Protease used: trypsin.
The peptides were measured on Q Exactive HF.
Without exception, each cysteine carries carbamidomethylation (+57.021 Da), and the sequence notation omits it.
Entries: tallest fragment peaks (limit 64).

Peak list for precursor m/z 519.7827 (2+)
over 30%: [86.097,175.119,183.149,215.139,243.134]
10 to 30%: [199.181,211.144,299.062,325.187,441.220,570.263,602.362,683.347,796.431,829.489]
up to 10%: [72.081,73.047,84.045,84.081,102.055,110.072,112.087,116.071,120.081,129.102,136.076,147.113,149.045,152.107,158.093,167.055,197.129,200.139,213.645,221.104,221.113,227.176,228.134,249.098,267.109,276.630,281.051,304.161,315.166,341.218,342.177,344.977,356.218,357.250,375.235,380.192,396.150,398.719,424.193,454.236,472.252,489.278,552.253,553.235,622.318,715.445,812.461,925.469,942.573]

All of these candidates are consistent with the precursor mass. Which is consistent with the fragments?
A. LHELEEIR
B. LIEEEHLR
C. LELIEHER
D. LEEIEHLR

Answer: C
b and y ions matched in the spectrum: 4 for A, 6 for B, 11 for C and 5 for D.

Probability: 99%
Peak assignments:
84.045: immonium E-H2O
86.097: immonium L/I
102.055: immonium E
110.072: immonium H
112.087: immonium R-NH3
158.093: y1-NH3+
175.119: y1+
199.181: int. LI-CO
215.139: a2+
227.176: int. LI
243.134: b2+
249.098: int. EH-H2O
267.109: int. EH
276.630: y4-H2O++
304.161: y2+
342.177: y5++
356.218: b3+
380.192: int. IEH
396.150: int. EHE
398.719: y6++
424.193: y3-NH3+
441.220: y3+
454.236: y7-H2O++
552.253: y4-H2O+
553.235: y4-NH3+
570.263: y4+
683.347: y5+
796.431: y6+
925.469: y7+